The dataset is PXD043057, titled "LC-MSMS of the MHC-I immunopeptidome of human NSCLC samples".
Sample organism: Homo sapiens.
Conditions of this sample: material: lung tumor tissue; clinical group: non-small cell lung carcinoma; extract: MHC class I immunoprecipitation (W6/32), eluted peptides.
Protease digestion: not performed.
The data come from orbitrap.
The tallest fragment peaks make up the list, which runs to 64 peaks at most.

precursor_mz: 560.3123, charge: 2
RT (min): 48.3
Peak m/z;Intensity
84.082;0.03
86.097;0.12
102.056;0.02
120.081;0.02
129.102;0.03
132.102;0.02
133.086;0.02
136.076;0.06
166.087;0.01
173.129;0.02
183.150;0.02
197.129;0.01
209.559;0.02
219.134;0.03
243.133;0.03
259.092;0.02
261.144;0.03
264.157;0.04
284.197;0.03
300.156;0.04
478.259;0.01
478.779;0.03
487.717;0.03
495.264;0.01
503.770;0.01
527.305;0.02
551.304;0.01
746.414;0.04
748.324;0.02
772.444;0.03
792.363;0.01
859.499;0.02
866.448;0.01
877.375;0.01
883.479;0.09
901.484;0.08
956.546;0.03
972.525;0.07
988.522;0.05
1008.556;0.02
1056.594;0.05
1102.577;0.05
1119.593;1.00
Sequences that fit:
1. YPRINKESL, probability 98%
Precursor error: +1.5 ppm
Matched intensity: 27%
Cleavages seen: 5 of 8
Species: Homo sapiens
Identified fragments: immonium K-NH3 at 84.082 | immonium L/I at 86.097 | immonium E at 102.056 | y1 at 132.102 | immonium Y at 136.076 | y2 at 219.134 | y8^2 at 478.779 | parent-H2O^2 at 551.304 | b6 at 772.444 | y7 at 859.499 | b7-H2O at 883.479 | b7 at 901.484 | y8 at 956.546 | b8 at 988.522